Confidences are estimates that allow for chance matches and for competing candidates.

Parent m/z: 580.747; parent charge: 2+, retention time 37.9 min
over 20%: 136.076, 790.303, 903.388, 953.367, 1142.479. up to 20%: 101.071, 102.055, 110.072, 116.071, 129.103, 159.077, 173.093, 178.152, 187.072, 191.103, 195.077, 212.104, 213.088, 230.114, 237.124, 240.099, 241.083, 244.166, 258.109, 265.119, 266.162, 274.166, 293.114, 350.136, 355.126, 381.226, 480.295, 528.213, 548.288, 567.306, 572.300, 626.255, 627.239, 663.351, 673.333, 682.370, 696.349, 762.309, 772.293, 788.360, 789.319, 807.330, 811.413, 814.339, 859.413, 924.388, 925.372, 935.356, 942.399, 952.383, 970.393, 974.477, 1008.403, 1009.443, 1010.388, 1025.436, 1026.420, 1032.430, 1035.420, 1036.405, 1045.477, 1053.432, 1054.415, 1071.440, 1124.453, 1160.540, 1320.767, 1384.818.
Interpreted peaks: y(2) +TA at 191.103, y(5) +RYY at 673.333, y(6) +D at 788.360, y(7) +D at 903.388, y(8) +E at 1032.430, b(2) +QE at 258.109, b(6) at 807.330, b(7) +Y at 970.393, b(8) +T at 1071.440, y(2)-H2O at 173.093, b(2)-H2O at 240.099, b(2)-NH3 at 241.083, b(3)-H2O at 355.126, b(5)-H2O at 626.255, b(5)-NH3 at 627.239, b(6)-H2O at 789.319, b(6)-NH3 at 790.303, b(7)-H2O at 952.383, b(7)-NH3 at 953.367, b(8)-H2O at 1053.432, b(8)-NH3 at 1054.415, a(1) at 101.071, a(2) at 230.114, a(7) at 942.399, int. YT-CO at 237.124, int. YT at 265.119, Imm-E at 102.055, Imm-Y at 136.076
Peptide call: QEDDRYYTA
Certainty: 0.99
Other contenders: none close
Calculated monoisotopic mass: 1159.4782 Da
Bonds covered: 7 of 8
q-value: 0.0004
Source protein: Attractin (ATRN, O75882)
Protein positions: 1171-1179
Species: Homo sapiens

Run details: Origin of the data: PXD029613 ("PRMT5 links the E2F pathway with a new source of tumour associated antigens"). Organism of origin: Homo sapiens. Conditions of this sample: strain: HCT116; material: colon cancer cells. Which protease was used? None; the peptides were measured undigested. For these measurements the instrument was Orbitrap Fusion Lumos.